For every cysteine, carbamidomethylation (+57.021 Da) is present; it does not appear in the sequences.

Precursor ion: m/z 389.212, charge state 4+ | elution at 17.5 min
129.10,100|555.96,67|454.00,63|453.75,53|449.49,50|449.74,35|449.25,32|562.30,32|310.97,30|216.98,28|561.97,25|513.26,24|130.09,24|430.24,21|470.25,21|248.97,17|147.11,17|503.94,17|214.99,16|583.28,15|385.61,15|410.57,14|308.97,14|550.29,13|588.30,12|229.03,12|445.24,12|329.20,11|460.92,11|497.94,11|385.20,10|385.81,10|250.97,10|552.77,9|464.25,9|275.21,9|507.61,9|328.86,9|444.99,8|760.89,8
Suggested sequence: KIHADMDGKKTPRG, high, 90%
Modified residues: none | Elemental formula: C65H112N22O20S | Calculated mass: 1552.8144 Da | Bonds covered: 4 of 13 | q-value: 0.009 | Protein match: PH and SEC7 domain-containing protein 3 (PSD3, Q9NYI0) | Species: Homo sapiens | Precursor neutral mass: 1552.819 Da
Assigned peaks: 329.20 -> y3+ | 430.24 -> y4+ | 552.77 -> y10++ | 588.30 -> y11++

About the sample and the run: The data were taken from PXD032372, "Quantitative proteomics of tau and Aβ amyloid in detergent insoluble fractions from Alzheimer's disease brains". Sample: Homo sapiens. Conditions of this sample: material: frontal cortex; clinical group: Alzheimer's disease. Enzyme: Lys-N. The instrument in this experiment was Orbitrap Eclipse; ions were fragmented by HCD.